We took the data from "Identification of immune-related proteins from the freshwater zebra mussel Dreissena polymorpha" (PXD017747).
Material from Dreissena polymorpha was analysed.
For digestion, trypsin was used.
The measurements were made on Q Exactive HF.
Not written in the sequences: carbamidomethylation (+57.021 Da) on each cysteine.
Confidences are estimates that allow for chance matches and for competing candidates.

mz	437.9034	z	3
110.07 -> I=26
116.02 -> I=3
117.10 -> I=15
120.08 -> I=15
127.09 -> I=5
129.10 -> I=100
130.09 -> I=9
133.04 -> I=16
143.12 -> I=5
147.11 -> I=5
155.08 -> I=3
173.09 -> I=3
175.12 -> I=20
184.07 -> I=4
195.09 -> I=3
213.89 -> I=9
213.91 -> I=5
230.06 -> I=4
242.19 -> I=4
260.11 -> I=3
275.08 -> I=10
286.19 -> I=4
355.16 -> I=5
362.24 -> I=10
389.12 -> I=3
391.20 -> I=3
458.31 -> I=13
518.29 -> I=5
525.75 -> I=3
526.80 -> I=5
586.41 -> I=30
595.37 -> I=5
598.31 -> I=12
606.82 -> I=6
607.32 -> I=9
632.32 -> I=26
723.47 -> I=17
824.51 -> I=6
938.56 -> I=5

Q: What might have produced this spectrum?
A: VCNNTHGLIRK (very strong)

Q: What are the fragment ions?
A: imm H at 110.07 | y1-H2O at 129.10 | y1-NH3 at 130.09 | imm C(cam) at 133.04 | y1 at 147.11 | b2 at 260.11 | y2-NH3 at 286.19 | y6^2+ at 362.24 | internal-CNN at 389.12 | y9-NH3^2+ at 518.29 | y9^2+ at 526.80 | y5 at 586.41 | y10-NH3^2+ at 598.31 | y10^2+ at 606.82 | y6 at 723.47 | y7 at 824.51 | y8 at 938.56

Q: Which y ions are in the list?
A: y1, y5, y6, y7, y8, y9 and y10.